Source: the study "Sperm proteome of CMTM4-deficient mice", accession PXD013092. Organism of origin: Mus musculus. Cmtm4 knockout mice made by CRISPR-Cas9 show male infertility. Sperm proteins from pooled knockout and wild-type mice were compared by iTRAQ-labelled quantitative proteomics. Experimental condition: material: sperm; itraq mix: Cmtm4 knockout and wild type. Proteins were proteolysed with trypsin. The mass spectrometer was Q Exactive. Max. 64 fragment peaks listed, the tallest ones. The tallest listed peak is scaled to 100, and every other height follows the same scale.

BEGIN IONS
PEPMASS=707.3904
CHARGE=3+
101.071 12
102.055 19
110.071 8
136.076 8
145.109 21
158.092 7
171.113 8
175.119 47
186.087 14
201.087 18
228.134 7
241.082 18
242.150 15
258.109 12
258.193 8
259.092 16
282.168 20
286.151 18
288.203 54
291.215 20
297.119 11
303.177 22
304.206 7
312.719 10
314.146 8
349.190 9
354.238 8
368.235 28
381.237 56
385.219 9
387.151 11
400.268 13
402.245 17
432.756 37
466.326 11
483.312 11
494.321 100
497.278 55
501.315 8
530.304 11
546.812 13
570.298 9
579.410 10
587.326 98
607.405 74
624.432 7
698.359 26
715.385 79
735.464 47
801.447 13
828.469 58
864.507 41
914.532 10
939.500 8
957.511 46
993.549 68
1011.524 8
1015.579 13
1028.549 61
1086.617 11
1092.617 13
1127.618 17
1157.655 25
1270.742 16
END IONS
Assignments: 175.119 (y1), 303.177 (y2), 402.245 (y3), 530.304 (y4), 587.326 (y5), 715.385 (y6), 828.469 (y7), 957.511 (y8), 1028.549 (y9), 1127.618 (y10), 282.168 (b1), 381.237 (b2), 494.321 (b3), 607.405 (b4), 304.206 (b4 2+), 735.464 (b5), 368.235 (b5 2+), 864.507 (b6), 432.756 (b6 2+), 993.549 (b7), 497.278 (b7 2+), 1092.617 (b8), 546.812 (b8 2+), 158.092 (y1-NH3), 286.151 (y2-NH3), 385.219 (y3-NH3), 570.298 (y5-NH3), 698.359 (y6-NH3), 939.500 (y8-H2O), 1011.524 (y9-NH3), 466.326 (a3), 579.410 (a4), 171.113 (internal VA), 186.087 (internal QG), 201.087 (internal AE), 228.134 (internal QV), 241.082 (internal EE-H2O), 242.150 (internal LQ), 258.109 (internal QE), 259.092 (internal EE), 314.146 (internal QGQ), 387.151 (internal QEE), 101.071 (Q immonium), 102.055 (E immonium), 110.071 (H immonium), 145.109 (tag ion)
Best match: (itraq4)-HVLLQEEVAELQGQVQR
Chance of being right: 99%
Other candidates: none in contention
PTMs: an iTRAQ 4-plex tag on the N-terminus | Calculated monoisotopic mass: 2119.1508 Da | Precursor error: -0.7 ppm | Explained intensity: 84% | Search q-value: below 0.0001 | Protein's organism: Mus musculus | Order not shown by the fragments: none